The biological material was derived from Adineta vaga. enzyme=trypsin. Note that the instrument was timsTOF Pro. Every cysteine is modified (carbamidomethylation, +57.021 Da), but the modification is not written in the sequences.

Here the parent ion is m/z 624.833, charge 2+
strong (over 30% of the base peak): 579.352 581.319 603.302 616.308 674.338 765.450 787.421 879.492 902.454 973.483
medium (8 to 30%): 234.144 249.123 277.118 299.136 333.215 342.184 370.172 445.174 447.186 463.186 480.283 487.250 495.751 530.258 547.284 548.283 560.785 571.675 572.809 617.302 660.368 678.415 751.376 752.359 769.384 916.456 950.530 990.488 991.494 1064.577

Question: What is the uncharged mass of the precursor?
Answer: It is 1247.651 Da, since (m/z − 1.00728) × 2 gives that value.

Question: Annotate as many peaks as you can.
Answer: 234.144: y2, 333.215: y3, 480.283: y4, 579.352: y5, 678.415: y6, 765.450: y7, 879.492: y8, 950.530: y9, 1064.577: y10, 581.319: y11^2+, 299.136: b3, 370.172: b4, 769.384: b8, 916.456: b9, 572.809: y11-17^2+, 751.376: b8-18, 752.359: b8-17

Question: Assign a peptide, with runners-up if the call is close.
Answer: SPNANSVVFVSK (confidence 0.99)
Further peaks fit a co-eluting peptide: EFADIAHQYR, charge 2, m/z 625.30; its peaks: 277.118: b2, 463.186: b4, 603.302: y4, 674.338: y5, 787.421: y6, 902.454: y7, 973.483: y8